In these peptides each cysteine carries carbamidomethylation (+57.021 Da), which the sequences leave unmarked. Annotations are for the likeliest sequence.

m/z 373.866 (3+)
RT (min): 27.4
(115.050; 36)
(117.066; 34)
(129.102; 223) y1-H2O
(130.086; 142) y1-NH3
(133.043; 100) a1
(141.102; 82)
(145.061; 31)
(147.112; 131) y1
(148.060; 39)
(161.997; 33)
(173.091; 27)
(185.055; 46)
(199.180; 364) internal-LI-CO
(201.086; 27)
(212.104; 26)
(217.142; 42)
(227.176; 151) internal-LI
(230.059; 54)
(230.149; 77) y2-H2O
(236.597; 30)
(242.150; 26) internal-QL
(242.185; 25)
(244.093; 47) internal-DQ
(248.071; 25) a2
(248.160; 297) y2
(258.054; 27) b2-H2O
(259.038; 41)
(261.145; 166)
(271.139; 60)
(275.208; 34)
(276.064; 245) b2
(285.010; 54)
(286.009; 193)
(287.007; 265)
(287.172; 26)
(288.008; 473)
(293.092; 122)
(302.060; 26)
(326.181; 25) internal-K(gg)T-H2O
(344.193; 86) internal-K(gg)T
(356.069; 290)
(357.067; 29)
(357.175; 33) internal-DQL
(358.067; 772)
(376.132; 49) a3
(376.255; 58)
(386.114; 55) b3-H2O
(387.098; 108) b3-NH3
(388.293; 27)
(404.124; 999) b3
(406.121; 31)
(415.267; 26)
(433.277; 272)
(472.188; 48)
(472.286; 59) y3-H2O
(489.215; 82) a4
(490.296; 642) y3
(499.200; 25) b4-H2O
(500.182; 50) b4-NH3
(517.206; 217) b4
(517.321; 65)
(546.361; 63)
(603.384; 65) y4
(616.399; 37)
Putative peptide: CDQLIK(gg)TK
Certainty: 0.99
PTMs: a diglycine remnant of ubiquitin on K6
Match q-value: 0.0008

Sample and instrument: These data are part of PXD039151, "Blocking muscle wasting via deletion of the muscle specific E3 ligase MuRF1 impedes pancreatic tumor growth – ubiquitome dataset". Derived from Mus musculus. The study asks whether the muscle-specific E3 ubiquitin ligase MuRF1 is required for muscle wasting caused by pancreatic cancer. Wild-type and MuRF1 knockout mice received orthotopic KPC pancreatic tumor cells or saline (sham), and tibialis anterior muscles were collected over tumor progression. This dataset covers the ubiquitinome, measured on pooled muscle samples per group. Sample details: material: tibialis anterior muscle (pooled); extract: diGly (K-ε-GG) ubiquitin remnant peptide enrichment. The sample was digested using trypsin. Measured on Orbitrap Fusion Lumos (HCD).